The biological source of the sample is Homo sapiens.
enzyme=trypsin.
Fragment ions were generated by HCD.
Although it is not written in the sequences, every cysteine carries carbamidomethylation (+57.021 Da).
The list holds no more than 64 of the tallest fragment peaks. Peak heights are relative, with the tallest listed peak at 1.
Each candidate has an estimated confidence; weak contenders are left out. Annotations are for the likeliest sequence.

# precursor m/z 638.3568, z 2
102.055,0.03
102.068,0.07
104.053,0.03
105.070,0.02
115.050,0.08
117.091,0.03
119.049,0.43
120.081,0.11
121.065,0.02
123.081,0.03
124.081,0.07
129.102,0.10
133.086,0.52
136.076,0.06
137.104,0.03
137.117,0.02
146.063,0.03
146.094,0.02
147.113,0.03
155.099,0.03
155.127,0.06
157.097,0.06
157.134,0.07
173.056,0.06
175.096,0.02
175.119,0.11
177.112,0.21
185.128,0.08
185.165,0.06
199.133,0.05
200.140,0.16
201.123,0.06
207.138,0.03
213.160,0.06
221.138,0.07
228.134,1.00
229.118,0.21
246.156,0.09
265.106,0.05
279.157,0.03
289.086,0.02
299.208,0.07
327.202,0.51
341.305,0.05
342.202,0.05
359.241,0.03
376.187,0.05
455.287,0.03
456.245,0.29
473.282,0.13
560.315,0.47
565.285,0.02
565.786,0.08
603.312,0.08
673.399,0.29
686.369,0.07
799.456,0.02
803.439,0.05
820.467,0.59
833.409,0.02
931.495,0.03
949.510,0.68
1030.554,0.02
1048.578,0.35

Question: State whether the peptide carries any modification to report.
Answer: Yes, as follows: carbamylation on the N-terminus.

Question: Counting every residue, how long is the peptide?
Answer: It contains 11 residues.

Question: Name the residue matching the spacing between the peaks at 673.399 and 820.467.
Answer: The gap is 147.068, which matches phenylalanine (F), residue mass 147.068.

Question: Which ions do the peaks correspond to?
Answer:
- y1, 175.119
- y2, 246.156
- y3, 359.241
- y4, 473.282
- y5, 560.315
- y6, 673.399
- y7, 820.467
- y8, 949.510
- y9, 1048.578
- b1, 115.050
- b2, 228.134
- b3, 327.202
- b4, 456.245
- b5, 603.312
- b9, 1030.554
- y8-H2O, 931.495
- a2, 200.140
- a3, 299.208
- int. LA-CO, 157.134
- int. LA, 185.128
- int. IV-CO, 185.165
- int. LS, 201.123
- int. IV, 213.160
- int. VE, 229.118
- int. IVE, 342.202
- int. VEF, 376.187
- imm. E, 102.055
- imm. F, 120.081

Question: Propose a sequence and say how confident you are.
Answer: (+43.01)-AIVEFLSNLAR (very high)

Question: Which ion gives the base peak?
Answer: Peak at m/z 228.134, assigned b2: the first 2 residues (AI), charge 1+.

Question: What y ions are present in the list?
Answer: y1, y2, y3, y4, y5, y6, y7, y8 and y9.

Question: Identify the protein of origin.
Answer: Chromatin assembly factor 1 subunit B (CHAF1B, Q13112), residues 54 to 64.